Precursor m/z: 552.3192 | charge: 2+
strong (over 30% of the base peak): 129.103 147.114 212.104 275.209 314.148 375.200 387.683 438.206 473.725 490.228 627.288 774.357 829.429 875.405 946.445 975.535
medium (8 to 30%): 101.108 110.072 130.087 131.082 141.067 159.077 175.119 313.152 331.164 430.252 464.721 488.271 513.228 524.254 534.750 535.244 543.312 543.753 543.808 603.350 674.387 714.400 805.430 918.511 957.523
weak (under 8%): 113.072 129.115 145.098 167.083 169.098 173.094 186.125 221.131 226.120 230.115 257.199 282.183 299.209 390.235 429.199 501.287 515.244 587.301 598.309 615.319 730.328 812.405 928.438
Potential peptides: {"KGLMANVDKK": "99%"}
Modified residues: none
Elemental formula: C47H86N14O14S
Monoisotopic mass: 1102.6169 Da
Precursor error: +6.3 ppm
Share of listed intensity explained: 41%
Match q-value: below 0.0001
Taxon: Acididesulfobacillus acetoxydans
Precursor neutral mass: 1102.624 Da
Order not fixed by the main ion series: N6-V7
Matched peaks:
- 147.11: y1
- 275.21: y2
- 390.24: y3
- 603.35: y5
- 674.39: y6
- 805.43: y7
- 918.51: y8
- 975.54: y9
- 488.27: y9^2
- 186.13: b2
- 299.21: b3
- 430.25: b4
- 501.29: b5
- 714.40: b7
- 829.43: b8
- 957.52: b9
- 129.10: y1-H2O
- 130.09: y1-NH3
- 257.20: y2-H2O
- 169.10: b2-NH3
- 282.18: b3-NH3
- 598.31: b6-NH3
- 812.41: b8-NH3
- 101.11: a1
- 543.31: precursor-H2O^2
- 543.81: precursor-NH3^2
Looks chimeric with: GTATFHDAER/2 at m/z 552.76, with b2 159.08, y1 175.12, b3 230.12, b4 331.16, y3 375.20, y4 490.23, y5 627.29, y6 774.36, y7 875.41, y8 946.45

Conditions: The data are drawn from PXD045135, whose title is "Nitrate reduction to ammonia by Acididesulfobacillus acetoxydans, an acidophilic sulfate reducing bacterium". The material is from Acididesulfobacillus acetoxydans. The sample: strain: DSM 29876; material: cells; medium: anoxic basal medium with glycerol and yeast extract; time: mid-exponential phase; treatment: sulfate as electron acceptor (20 mM sulfate). The proteins were cleaved with trypsin. Acquisition: HCD on Orbitrap Exploris 480.